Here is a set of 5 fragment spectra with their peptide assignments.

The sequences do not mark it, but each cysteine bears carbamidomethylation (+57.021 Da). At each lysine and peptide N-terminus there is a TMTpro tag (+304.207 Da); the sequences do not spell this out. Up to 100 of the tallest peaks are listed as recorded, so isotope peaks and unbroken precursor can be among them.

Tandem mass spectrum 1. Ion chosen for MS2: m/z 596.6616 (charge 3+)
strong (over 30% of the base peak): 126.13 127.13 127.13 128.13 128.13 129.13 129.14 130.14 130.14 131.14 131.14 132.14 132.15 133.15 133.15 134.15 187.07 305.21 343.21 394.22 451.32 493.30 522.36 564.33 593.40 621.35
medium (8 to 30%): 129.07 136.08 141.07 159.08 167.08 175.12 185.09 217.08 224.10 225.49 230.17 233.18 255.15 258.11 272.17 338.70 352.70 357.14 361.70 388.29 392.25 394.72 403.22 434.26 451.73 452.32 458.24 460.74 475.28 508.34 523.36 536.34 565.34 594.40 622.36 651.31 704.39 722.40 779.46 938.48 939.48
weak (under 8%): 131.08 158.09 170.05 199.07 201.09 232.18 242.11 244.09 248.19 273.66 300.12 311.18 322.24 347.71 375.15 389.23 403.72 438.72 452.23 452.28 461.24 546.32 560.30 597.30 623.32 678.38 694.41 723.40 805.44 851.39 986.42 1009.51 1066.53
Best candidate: STAGTTDAGEAAK (almost certain)
Modified residues: only the fixed ones; Formula: C62[13C]14H128N16[15N]4O28
Peak identities: 126.13 [reporter], 127.13 [reporter], 127.13 [reporter], 128.13 [reporter], 128.13 [reporter], 129.07 [int AG], 129.13 [reporter], 129.14 [reporter], 130.14 [reporter], 130.14 [reporter], 131.08 [int GT-CO], 131.14 [reporter], 131.14 [reporter], 132.14 [reporter], 132.15 [reporter], 133.15 [reporter], 133.15 [reporter], 134.15 [reporter], 141.07 [int GT-H2O], 159.08 [int GT], 187.07 [int DA], 199.07 [int TD-H2O], 201.09 [int EA], 217.08 [int TD], 244.09 [int DAG], 258.11 [int AGE], 305.21 [tag ion], 375.15 [int GTTD], 392.25 [b1], 451.32 [y1], 475.28 [b2-H2O], 493.30 [b2], 522.36 [y2], 523.36 [y2 iso1], 536.34 [a3], 546.32 [b3-H2O], 564.33 [b3], 565.34 [b3 iso1], 593.40 [y3], 594.40 [y3 iso1], 621.35 [b4], 622.36 [b4 iso1], 694.41 [a5], 704.39 [b5-H2O], 722.40 [b5], 723.40 [b5 iso1], 779.46 [y5], 805.44 [b6-H2O], 938.48 [b7], 939.48 [b7 iso1], 1009.51 [b8], 1066.53 [b9]

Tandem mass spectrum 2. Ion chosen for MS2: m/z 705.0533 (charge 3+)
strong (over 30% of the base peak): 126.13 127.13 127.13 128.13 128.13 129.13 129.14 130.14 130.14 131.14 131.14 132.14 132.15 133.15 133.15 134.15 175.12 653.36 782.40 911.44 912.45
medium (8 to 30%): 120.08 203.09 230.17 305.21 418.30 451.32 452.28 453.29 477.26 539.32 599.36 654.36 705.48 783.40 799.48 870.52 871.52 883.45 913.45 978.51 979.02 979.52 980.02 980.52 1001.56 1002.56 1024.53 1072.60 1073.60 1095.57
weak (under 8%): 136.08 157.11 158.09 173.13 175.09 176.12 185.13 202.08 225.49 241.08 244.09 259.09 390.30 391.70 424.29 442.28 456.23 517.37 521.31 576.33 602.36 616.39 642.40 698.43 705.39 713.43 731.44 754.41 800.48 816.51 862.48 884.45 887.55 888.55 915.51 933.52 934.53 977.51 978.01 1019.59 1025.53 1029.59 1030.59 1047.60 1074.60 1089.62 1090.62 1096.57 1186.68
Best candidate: FSNEEIAMATVTALRR (almost certain)
Modified residues: only the fixed ones; Formula: C85[13C]7H154N24[15N]2O28S
Peak identities: 120.08 [Imm-F], 126.13 [reporter], 127.13 [reporter], 127.13 [reporter], 128.13 [reporter], 128.13 [reporter], 129.13 [reporter], 129.14 [reporter], 130.14 [reporter], 130.14 [reporter], 131.14 [reporter], 131.14 [reporter], 132.14 [reporter], 132.15 [reporter], 133.15 [reporter], 133.15 [reporter], 134.15 [reporter], 157.11 [y1-H2O], 158.09 [y1-NH3], 175.09 [int AM-CO], 175.12 [y1], 176.12 [y1 iso1], 185.13 [int IA], 202.08 [int SN], 203.09 [int AM], 241.08 [int EE-H2O], 244.09 [int NE], 259.09 [int EE], 305.21 [tag ion], 424.29 [a1], 442.28 [int TALR], 452.28 [b1], 453.29 [b1 iso1], 521.31 [b2-H2O], 539.32 [b2], 599.36 [y5-NH3], 616.39 [y5], 653.36 [b3], 654.36 [b3 iso1], 698.43 [y6-NH3], 754.41 [a4], 782.40 [b4], 783.40 [b4 iso1], 799.48 [y7-NH3], 800.48 [y7-NH3 iso1], 816.51 [y7], 870.52 [y8-NH3], 871.52 [y8-NH3 iso1], 883.45 [a5], 884.45 [a5 iso1], 887.55 [y8], 888.55 [y8 iso1], 911.44 [b5], 912.45 [b5 iso1], 913.45 [b5 iso2], 1001.56 [y9-NH3], 1002.56 [y9-NH3 iso1], 1024.53 [b6], 1025.53 [b6 iso1], 1072.60 [y10-NH3], 1089.62 [y10], 1090.62 [y10 iso1], 1095.57 [b7], 1096.57 [b7 iso1]

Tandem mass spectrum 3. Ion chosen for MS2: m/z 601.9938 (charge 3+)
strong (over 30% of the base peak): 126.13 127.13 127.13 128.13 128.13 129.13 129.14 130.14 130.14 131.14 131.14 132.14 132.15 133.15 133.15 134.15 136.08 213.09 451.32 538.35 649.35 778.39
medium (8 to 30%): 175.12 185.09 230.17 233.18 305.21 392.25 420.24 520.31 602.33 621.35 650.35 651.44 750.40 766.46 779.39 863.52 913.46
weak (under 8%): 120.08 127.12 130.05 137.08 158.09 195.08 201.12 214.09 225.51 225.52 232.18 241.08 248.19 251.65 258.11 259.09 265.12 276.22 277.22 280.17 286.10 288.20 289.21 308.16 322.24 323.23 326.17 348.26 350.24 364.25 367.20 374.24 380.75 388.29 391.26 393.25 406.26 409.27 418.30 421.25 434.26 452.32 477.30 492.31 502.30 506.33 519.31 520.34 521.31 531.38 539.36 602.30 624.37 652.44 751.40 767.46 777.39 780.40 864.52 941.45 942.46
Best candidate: SQEEYPDLSK (almost certain)
Modified residues: only the fixed ones; Formula: C67[13C]14H128N14[15N]4O27
Peak identities: 126.13 [reporter], 127.12 [reporter], 127.13 [reporter], 127.13 [reporter], 128.13 [reporter], 128.13 [reporter], 129.13 [reporter], 129.14 [reporter], 130.14 [reporter], 130.14 [reporter], 131.14 [reporter], 131.14 [reporter], 132.14 [reporter], 132.15 [reporter], 133.15 [reporter], 133.15 [reporter], 134.15 [reporter], 136.08 [Imm-Y], 137.08 [Imm-Y iso1], 185.09 [int PD-CO], 201.12 [int LS], 213.09 [int PD], 214.09 [int PD iso1], 241.08 [int EE-H2O], 258.11 [int QE], 259.09 [int EE], 305.21 [tag ion], 326.17 [int PDL], 364.25 [a1], 392.25 [b1], 393.25 [b1 iso1], 451.32 [y1], 452.32 [y1 iso1], 492.31 [a2], 502.30 [b2-H2O], 520.31 [b2], 520.34 [y2-H2O], 521.31 [b2 iso1], 538.35 [y2], 539.36 [y2 iso1], 621.35 [a3], 649.35 [b3], 650.35 [b3 iso1], 651.44 [y3], 652.44 [y3 iso1], 750.40 [a4], 751.40 [a4 iso1], 766.46 [y4], 767.46 [y4 iso1], 778.39 [b4], 779.39 [b4 iso1], 780.40 [b4 iso2], 863.52 [y5], 864.52 [y5 iso1], 913.46 [a5], 941.45 [b5], 942.46 [b5 iso1]

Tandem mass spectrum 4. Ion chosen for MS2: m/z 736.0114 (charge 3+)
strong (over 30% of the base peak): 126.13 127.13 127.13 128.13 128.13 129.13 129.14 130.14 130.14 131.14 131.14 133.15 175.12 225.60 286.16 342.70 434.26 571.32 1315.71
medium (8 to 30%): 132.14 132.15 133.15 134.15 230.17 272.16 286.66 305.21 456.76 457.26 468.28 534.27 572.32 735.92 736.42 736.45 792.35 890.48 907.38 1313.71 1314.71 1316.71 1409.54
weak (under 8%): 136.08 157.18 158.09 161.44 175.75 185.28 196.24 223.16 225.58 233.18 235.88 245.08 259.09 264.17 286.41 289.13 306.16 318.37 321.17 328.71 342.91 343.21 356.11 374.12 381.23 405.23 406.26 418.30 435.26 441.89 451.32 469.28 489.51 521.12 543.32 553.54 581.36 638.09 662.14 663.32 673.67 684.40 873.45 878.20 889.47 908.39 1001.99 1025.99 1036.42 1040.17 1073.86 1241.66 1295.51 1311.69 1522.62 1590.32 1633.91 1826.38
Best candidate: EHLLDEEEDEEEVMR (almost certain)
Modified residues: only the fixed ones; Formula: C85[13C]7H145N21[15N]2O37S
Peak identities: 126.13 [reporter], 127.13 [reporter], 127.13 [reporter], 128.13 [reporter], 128.13 [reporter], 129.13 [reporter], 129.14 [reporter], 130.14 [reporter], 130.14 [reporter], 131.14 [reporter], 131.14 [reporter], 132.14 [reporter], 132.15 [reporter], 133.15 [reporter], 133.15 [reporter], 134.15 [reporter], 158.09 [y1-NH3], 175.12 [y1], 245.08 [int DE], 259.09 [int EE], 286.16 [b2++], 286.66 [b2++ iso1], 289.13 [y2-NH3], 305.21 [tag ion], 306.16 [y2], 342.70 [b3++], 343.21 [b3++ iso1], 356.11 [int DEE-H2O], 374.12 [int DEE], 405.23 [y3], 406.26 [a1], 434.26 [b1], 435.26 [b1 iso1], 456.76 [b5++], 457.26 [b5++ iso1], 534.27 [y4], 543.32 [a2], 571.32 [b2], 572.32 [b2 iso1], 663.32 [y5], 684.40 [b3], 792.35 [y6], 907.38 [y7], 908.39 [y7 iso1], 1036.42 [y8], 1409.54 [y11], 1522.62 [y12]

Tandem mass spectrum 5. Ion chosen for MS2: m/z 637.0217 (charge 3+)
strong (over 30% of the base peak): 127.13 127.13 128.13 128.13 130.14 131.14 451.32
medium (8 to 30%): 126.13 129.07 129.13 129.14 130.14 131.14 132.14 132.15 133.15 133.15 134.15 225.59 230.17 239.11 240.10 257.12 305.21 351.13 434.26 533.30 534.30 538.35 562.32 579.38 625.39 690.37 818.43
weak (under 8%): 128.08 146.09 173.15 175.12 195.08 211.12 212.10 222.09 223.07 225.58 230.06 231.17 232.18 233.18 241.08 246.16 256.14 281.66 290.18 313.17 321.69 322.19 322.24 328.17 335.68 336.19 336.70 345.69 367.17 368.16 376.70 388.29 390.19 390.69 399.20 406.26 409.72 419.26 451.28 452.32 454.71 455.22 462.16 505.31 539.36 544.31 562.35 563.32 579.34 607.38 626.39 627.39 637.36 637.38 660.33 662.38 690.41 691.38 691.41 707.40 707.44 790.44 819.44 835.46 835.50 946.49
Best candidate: EQQQQQQQQK (almost certain)
Modified residues: only the fixed ones; Formula: C67[13C]14H135N21[15N]4O27
Peak identities: 126.13 [reporter], 127.13 [reporter], 127.13 [reporter], 128.13 [reporter], 128.13 [reporter], 129.13 [reporter], 129.14 [reporter], 130.14 [reporter], 130.14 [reporter], 131.14 [reporter], 131.14 [reporter], 132.14 [reporter], 132.15 [reporter], 133.15 [reporter], 133.15 [reporter], 134.15 [reporter], 305.21 [tag ion], 406.26 [a1], 434.26 [b1], 451.32 [y1], 452.32 [y1 iso1], 544.31 [b2-H2O], 562.32 [b2], 562.35 [y2-NH3], 563.32 [b2 iso1], 579.38 [y2], 662.38 [a3], 690.37 [b3], 690.41 [y3-NH3], 691.38 [b3 iso1], 691.41 [y3-NH3 iso1], 707.44 [y3], 790.44 [a4], 818.43 [b4], 819.44 [b4 iso1], 835.50 [y4], 946.49 [b5]

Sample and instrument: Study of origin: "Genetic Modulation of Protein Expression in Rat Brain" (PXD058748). Derived from Rattus norvegicus. The digestion used trypsin. Peptides were fragmented with HCD and the spectra were recorded on Orbitrap Fusion.